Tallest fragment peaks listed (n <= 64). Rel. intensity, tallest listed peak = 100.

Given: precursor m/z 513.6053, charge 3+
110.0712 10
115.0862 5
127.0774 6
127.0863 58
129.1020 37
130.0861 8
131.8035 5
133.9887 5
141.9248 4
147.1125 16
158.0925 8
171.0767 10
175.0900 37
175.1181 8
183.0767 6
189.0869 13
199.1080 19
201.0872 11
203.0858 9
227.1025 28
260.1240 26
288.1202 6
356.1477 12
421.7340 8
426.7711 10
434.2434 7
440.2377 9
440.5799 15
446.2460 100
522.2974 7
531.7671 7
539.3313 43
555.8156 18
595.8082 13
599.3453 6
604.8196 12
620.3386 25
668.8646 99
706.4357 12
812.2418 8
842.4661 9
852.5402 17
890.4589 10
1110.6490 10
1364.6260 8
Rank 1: AMPEEEPVRGPAKK (good, 90%)
PTMs: none
Molecular formula: C66H111N19O21S
Calculated mass: 1537.7923 Da
Mass error: +1.2 ppm
Intensity explained: 48%
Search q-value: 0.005
Protein match: Probable ATP-dependent RNA helicase DDX27 (DDX27, Q96GQ7)
Precursor neutral mass: 1537.794 Da
Explained peaks:
* 129.10 = y1-H2O
* 130.09 = y1-NH3
* 147.11 = y1
* 175.09 = a2
* 203.09 = b2
* 356.15 = internal PEE
* 426.77 = y8(2+)
* 446.25 = y12(3+)
* 555.82 = y10(2+)
* 620.34 = y11(2+)
* 668.86 = y12(2+)
* 852.54 = y8

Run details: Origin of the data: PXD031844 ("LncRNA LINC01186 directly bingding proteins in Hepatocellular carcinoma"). In terms of species, the sample is from Homo sapiens. The study asks which proteins bind the long noncoding RNA LINC01186 (SALIS), which promotes hepatocellular carcinoma. In vitro-transcribed full-length LINC01186 RNA and a control EGFP RNA were used to pull down proteins from HepG2 cell lysate, and the bound proteins were identified by LC-MS/MS. Conditions of this sample: strain: HepG2; material: cell lysate; extract: RNA pulldown, in-gel tryptic digest. Digestion of the proteins employed trypsin. Instrument: Orbitrap Fusion (fragmentation by HCD).